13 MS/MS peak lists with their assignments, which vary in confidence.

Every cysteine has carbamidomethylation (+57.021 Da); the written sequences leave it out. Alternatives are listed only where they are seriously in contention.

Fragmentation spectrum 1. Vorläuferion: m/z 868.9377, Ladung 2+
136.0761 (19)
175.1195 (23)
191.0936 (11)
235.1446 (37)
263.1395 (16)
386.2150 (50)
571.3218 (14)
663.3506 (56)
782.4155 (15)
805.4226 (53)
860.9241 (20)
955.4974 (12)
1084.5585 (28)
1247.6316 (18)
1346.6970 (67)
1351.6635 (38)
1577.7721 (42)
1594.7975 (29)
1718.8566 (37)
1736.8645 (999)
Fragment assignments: no assignments
Suggested sequence: unknown

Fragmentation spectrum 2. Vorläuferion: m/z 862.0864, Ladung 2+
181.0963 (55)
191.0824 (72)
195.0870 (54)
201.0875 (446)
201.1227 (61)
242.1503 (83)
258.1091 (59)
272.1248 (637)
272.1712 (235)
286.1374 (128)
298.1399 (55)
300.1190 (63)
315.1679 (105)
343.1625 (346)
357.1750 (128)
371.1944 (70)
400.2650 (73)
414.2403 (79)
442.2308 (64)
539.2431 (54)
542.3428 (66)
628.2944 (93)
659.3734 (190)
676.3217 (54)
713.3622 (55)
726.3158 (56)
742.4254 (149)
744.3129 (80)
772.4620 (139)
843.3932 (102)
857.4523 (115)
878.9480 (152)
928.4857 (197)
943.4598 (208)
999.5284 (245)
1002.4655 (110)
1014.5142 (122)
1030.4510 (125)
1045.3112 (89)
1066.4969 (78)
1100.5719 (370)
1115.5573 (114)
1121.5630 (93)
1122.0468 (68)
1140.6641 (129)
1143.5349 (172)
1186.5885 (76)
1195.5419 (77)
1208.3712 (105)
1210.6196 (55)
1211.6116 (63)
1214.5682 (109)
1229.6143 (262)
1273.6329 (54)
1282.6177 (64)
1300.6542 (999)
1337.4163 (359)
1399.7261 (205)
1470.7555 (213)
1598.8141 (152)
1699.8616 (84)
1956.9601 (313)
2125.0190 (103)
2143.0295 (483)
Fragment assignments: no assignments
Suggested sequence: unassigned

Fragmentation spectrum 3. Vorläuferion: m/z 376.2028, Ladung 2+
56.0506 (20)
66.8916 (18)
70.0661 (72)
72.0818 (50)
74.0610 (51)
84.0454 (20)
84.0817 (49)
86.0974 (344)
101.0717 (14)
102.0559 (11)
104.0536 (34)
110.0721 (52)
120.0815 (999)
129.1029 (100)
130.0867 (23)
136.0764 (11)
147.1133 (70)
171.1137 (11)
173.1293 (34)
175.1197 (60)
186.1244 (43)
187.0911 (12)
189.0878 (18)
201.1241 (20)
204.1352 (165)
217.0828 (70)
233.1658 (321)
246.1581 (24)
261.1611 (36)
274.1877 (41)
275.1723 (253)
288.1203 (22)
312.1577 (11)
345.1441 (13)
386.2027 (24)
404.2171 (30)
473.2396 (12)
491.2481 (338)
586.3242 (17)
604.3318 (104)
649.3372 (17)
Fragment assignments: 147.1133 y1 +K | 204.1352 y2 +G | 275.1723 y3 +A | 404.2171 y4 +E | 491.2481 y5 +S | 604.3318 y6 +L | 261.1611 b2 +FL | 129.1029 y1-H2O | 130.0867 y1-NH3 | 186.1244 y2-H2O | 386.2027 y4-H2O | 473.2396 y5-H2O | 586.3242 y6-H2O | 233.1658 a2 | 173.1293 int LS-CO | 189.0878 int SE-CO | 201.1241 int LS | 217.0828 int SE | 288.1203 int SEA | 345.1441 int SEAG | 84.0454 imm(E-H2O) | 84.0817 imm(K-NH3) | 86.0974 imm(L/I) | 102.0559 imm(E) | 120.0815 imm(F)
Suggested sequence: FLSEAGK
Confidence: 0.98
Next best: n/a
Elemental formula: C34H54N8O11
Mass error: -0.2 ppm

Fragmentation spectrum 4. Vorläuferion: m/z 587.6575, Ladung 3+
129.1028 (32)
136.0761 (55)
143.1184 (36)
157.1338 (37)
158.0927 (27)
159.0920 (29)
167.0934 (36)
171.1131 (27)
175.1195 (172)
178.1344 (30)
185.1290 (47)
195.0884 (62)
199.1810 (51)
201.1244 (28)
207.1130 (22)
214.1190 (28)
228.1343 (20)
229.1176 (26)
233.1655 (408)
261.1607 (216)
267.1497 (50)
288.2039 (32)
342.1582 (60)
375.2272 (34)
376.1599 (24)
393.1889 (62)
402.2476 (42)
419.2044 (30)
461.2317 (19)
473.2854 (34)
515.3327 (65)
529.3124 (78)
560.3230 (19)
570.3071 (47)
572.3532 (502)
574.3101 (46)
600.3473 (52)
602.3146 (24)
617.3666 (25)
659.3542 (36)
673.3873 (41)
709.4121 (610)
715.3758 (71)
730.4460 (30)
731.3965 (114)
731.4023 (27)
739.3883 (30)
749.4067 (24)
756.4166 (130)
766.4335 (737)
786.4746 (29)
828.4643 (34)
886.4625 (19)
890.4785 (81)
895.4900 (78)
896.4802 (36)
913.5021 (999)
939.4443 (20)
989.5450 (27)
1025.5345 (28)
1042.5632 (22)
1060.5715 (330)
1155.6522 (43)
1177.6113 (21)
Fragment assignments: no assignments
Suggested sequence: unassigned

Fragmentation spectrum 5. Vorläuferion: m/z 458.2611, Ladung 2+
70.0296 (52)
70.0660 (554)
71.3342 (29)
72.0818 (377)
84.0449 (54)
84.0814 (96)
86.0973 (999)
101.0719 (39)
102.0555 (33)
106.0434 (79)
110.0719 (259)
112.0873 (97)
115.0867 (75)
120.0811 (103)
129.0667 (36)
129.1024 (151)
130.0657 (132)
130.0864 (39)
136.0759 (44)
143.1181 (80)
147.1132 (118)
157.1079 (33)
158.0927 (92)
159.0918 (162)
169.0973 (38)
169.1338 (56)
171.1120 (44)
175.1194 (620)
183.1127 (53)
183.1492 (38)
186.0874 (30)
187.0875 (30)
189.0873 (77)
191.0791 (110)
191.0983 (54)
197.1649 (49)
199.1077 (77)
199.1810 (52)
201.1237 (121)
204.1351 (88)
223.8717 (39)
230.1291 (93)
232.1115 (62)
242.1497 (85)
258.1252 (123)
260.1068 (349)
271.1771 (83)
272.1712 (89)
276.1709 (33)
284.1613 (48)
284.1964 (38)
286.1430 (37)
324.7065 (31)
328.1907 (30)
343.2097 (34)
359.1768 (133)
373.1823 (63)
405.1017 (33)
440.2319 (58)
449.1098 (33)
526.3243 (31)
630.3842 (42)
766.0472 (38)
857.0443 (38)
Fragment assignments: no assignments
Suggested sequence: unknown

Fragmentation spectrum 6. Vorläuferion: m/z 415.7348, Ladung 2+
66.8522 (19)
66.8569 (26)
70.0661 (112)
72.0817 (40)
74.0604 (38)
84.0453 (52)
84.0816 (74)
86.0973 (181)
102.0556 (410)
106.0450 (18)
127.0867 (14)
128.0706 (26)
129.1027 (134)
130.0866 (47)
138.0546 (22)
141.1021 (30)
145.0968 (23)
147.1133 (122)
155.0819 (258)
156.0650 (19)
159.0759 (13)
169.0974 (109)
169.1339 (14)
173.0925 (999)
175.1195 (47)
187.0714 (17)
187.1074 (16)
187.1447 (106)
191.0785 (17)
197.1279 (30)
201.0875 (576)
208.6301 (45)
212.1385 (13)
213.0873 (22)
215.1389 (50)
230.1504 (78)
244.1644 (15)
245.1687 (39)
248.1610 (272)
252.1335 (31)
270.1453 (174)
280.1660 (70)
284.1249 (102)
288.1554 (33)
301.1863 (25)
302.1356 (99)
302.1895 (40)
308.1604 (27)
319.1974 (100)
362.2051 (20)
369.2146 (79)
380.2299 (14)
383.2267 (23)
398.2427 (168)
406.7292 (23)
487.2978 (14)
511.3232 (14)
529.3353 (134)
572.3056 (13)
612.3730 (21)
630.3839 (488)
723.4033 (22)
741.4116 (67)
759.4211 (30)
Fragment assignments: 147.1133 y1 +K | 248.1610 y2 +T | 319.1974 y3 +A | 208.6301 y4^2 +P | 529.3353 y5 +L | 630.3839 y6 +T | 759.4211 y7 +E | 201.0875 b2 +AE | 302.1356 b3 +T | 129.1027 y1-H2O | 130.0866 y1-NH3 | 230.1504 y2-H2O | 301.1863 y3-H2O | 398.2427 y4-H2O | 511.3232 y5-H2O | 612.3730 y6-H2O | 741.4116 y7-H2O | 284.1249 b3-H2O | 173.0925 a2 | 406.7292 p-H2O^2 | 141.1021 int PA-CO | 169.0974 int PA | 187.1447 int TL-CO | 197.1279 int TL-H2O | 215.1389 int TL | 252.1335 int PAT-H2O | 270.1453 int PAT | 383.2267 int TLPA | 70.0661 imm(P) | 74.0604 imm(T) | 84.0453 imm(E-H2O) | 84.0816 imm(K-NH3) | 86.0973 imm(L/I) | 102.0556 imm(E)
Suggested sequence: AETLPATK
Confidence: 0.99
Next best: n/a
Elemental formula: C36H63N9O13
Mass error: +0.6 ppm

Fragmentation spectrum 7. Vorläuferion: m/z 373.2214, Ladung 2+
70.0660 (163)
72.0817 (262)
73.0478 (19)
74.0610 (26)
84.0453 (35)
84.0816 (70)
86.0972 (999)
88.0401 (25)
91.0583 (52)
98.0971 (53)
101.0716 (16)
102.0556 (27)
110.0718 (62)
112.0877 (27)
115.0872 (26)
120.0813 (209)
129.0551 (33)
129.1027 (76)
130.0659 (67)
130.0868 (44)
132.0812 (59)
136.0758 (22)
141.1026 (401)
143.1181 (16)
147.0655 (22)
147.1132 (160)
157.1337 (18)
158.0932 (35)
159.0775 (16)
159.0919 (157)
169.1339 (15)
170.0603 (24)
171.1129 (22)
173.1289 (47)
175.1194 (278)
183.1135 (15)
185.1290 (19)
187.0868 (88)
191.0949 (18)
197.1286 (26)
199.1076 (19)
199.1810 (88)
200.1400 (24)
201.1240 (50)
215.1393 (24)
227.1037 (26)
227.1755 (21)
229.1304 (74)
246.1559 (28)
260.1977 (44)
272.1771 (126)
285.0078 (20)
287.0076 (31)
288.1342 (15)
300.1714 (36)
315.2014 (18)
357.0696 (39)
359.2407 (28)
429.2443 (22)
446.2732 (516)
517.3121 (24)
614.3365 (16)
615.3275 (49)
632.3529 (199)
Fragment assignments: no assignments
Suggested sequence: no reliable match

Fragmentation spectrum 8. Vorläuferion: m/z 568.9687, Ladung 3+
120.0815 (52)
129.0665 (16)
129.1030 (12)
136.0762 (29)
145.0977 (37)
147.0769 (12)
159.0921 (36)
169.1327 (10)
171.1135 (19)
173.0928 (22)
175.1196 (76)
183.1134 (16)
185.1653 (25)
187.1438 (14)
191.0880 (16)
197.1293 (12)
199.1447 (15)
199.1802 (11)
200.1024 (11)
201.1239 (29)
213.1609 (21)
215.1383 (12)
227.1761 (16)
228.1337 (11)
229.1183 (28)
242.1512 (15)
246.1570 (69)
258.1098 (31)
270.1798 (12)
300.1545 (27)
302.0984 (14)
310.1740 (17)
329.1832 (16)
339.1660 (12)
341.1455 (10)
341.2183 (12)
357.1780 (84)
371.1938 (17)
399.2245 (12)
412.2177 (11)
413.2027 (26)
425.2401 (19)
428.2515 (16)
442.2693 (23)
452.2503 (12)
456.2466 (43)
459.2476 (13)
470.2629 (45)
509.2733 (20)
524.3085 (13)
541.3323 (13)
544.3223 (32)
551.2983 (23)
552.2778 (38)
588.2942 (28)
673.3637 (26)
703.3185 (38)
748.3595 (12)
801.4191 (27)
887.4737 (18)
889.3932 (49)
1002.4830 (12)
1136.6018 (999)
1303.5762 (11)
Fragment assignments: no assignments
Suggested sequence: not identified

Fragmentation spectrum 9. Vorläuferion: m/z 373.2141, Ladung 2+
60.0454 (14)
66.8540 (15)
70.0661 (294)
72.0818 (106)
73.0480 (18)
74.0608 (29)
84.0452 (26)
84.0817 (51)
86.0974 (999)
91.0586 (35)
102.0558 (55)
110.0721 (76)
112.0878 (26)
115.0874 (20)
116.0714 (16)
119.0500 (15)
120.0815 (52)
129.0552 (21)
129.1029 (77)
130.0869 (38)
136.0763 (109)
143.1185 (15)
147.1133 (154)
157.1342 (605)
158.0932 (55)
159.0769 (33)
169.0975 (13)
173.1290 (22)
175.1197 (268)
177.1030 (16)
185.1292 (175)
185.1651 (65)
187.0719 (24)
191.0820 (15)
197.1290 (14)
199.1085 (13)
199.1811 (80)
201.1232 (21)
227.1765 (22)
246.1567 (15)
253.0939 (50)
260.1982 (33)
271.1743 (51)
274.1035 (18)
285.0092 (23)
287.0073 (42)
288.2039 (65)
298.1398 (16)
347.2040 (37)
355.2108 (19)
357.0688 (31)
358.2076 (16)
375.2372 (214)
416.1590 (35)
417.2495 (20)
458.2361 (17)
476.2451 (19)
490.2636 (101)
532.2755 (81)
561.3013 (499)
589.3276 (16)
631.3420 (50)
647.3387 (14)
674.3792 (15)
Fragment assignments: 175.1197 y1 +R | 288.2039 y2 +L | 375.2372 y3 +S | 490.2636 y4 +D | 561.3013 y5 +A | 674.3792 y6 +L | 185.1292 b2 +AL | 158.0932 y1-NH3 | 271.1743 y2-NH3 | 358.2076 y3-NH3 | 157.1342 a2 | 159.0769 int AD-CO | 173.1290 int SL-CO | 187.0719 int AD | 201.1232 int SL | 274.1035 int ADS | 60.0454 imm(S) | 86.0974 imm(L/I) | 112.0878 imm(R-NH3)
Suggested sequence: ALADSLR
Confidence: 0.95
Next best: n/a
Elemental formula: C31H56N10O11
Mass error: +0.9 ppm

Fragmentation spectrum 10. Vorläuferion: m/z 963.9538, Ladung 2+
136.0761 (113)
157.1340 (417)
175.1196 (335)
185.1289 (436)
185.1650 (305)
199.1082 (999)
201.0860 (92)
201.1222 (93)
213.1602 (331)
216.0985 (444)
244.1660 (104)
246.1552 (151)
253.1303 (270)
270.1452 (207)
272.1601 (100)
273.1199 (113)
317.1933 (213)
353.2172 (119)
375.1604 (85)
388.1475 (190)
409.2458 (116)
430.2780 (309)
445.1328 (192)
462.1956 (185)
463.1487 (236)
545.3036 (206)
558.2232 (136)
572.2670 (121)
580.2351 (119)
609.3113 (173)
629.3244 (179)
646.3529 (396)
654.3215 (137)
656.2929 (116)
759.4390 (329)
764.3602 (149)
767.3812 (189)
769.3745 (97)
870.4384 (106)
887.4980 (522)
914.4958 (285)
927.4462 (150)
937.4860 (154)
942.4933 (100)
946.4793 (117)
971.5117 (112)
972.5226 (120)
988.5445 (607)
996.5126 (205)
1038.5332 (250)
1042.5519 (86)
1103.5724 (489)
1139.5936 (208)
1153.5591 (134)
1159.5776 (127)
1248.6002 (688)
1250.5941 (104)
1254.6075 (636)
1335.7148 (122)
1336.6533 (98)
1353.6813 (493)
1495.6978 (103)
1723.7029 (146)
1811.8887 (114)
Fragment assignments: no assignments
Suggested sequence: unidentified

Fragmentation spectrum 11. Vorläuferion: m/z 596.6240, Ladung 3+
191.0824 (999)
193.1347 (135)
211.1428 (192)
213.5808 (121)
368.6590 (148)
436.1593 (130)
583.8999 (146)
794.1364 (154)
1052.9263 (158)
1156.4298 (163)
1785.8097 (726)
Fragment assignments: no assignments
Suggested sequence: TMISMDGAEHREVRR
Confidence: 0.25
Next best: n/a

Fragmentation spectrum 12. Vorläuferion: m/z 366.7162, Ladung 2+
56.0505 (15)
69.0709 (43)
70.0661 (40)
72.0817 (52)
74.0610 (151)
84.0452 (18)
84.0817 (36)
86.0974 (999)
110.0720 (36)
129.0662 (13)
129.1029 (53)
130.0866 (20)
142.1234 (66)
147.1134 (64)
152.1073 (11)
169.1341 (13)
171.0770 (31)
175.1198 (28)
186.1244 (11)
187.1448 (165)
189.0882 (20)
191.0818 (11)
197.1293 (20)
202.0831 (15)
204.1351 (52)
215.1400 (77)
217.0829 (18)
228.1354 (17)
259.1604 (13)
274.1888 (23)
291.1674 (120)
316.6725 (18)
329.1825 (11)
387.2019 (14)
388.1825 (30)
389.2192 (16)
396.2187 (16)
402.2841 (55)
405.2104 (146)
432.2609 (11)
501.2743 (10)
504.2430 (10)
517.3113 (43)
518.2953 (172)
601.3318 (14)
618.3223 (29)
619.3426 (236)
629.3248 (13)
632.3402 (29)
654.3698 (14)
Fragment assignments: 147.1134 y1 +K | 204.1351 y2 +G | 291.1674 y3 +S | 405.2104 y4 +N | 518.2953 y5 +I | 619.3426 y6 +T | 215.1400 b2 +IT | 129.1029 y1-H2O | 130.0866 y1-NH3 | 186.1244 y2-H2O | 387.2019 y4-H2O | 388.1825 y4-NH3 | 601.3318 y6-H2O | 197.1293 b2-H2O | 187.1448 a2 | 202.0831 int NS | 228.1354 int IN | 329.1825 int TIN | 74.0610 imm(T) | 84.0817 imm(K-NH3) | 86.0974 imm(L/I)
Suggested sequence: ITINSGK
Confidence: 0.95
Next best: n/a
Elemental formula: C31H57N9O11
Mass error: +0.1 ppm

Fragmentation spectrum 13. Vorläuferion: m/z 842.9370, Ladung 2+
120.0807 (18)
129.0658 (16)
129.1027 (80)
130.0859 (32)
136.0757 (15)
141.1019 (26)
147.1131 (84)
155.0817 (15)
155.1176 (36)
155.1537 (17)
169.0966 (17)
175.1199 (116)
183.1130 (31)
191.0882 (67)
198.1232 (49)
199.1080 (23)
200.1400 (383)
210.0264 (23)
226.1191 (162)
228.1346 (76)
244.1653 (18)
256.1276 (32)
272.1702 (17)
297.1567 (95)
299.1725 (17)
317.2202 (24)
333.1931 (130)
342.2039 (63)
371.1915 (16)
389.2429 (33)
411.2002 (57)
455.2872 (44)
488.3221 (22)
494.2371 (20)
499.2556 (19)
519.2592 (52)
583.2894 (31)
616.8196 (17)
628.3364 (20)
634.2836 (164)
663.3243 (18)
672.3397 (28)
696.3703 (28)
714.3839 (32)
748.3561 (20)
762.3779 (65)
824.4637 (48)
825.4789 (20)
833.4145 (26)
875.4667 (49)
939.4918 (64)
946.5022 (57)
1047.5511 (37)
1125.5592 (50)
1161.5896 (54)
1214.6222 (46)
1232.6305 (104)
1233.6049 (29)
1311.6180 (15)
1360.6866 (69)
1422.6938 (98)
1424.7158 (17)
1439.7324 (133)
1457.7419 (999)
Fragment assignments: no assignments
Suggested sequence: unknown

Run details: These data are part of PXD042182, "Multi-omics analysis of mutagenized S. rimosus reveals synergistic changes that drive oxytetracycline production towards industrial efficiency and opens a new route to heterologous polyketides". The sample was prepared from Streptomyces rimosus subsp. rimosus. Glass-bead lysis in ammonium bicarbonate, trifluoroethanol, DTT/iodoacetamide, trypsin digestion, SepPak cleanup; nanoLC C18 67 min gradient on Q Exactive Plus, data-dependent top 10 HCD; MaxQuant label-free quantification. Protease: trypsin. Charge deconvolution was applied to those fragments whose charge was readable.